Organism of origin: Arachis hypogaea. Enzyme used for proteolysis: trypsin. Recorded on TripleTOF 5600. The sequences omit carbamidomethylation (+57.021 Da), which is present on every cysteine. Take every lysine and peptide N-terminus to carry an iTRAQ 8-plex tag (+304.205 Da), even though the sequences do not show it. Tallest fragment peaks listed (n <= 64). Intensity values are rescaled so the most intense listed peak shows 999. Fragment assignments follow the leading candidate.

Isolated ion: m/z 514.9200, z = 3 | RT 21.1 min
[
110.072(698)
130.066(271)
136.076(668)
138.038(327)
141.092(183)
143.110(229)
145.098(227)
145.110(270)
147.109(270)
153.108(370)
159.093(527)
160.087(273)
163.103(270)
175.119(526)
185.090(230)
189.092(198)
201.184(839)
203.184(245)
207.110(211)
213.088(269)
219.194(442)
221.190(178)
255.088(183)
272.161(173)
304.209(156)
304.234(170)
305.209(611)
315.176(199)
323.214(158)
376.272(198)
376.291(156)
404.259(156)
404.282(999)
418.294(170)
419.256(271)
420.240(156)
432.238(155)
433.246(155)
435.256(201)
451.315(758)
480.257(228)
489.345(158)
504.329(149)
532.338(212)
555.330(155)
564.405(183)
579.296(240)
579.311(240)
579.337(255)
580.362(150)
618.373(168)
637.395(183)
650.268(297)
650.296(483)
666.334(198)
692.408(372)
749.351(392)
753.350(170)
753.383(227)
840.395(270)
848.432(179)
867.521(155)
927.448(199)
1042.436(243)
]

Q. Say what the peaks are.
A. immonium W 159.093 | y1 175.119 | a1 376.291 | b1 404.282 | y3 432.238 | y4 579.311 | y5 666.334 | y6 753.383 | y7 840.395 | y8 927.448

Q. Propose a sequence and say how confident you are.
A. VPDSSSSFWAR [almost certain, 99%]

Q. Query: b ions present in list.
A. b1.

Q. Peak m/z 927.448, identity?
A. You are looking at y8 at m/z 927.448, which corresponds to the last 8 residues (SSSSFWAR), charge 1+.